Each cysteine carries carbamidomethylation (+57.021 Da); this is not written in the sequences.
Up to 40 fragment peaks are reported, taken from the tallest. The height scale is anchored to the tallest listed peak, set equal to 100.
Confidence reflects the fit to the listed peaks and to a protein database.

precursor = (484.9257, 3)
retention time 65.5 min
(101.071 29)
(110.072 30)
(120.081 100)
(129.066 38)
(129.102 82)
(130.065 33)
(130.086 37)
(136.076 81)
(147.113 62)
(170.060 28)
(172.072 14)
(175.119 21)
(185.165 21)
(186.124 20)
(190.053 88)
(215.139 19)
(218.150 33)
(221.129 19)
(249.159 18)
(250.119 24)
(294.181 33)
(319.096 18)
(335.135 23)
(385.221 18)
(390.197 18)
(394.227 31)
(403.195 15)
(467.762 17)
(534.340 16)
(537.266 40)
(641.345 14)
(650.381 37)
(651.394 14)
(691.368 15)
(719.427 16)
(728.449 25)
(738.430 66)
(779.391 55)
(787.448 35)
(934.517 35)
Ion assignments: 147.113: y1; 294.181: y2; 787.448: y7; 394.227: y7^2; 934.517: y8; 467.762: y8^2; 691.368: y12^2; 129.066: b2; 129.102: y1-18; 130.086: y1-17; 385.221: y7-18^2; 101.071: a2; 172.072: int GN; 335.135: int GNY; 110.072: imm H; 120.081: imm F; 136.076: imm Y
Call: AGNYLFHTAALFK
Confidence: very strong, 99%
Modified residues: none
Chemical formula: C70H101N17O17
Bond coverage: 6 of 12
Protein match: Eukaryotic translation initiation factor 3 subunit A (100116055, A0A7M7GFH7)
Location: 288-300
Precursor neutral mass: 1451.755 Da
Residues whose order the peaks leave open: N3-L5, H7-L11

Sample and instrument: Organism(s): Nasonia vitripennis. Proteins were digested with trypsin. MS used: Q Exactive HF.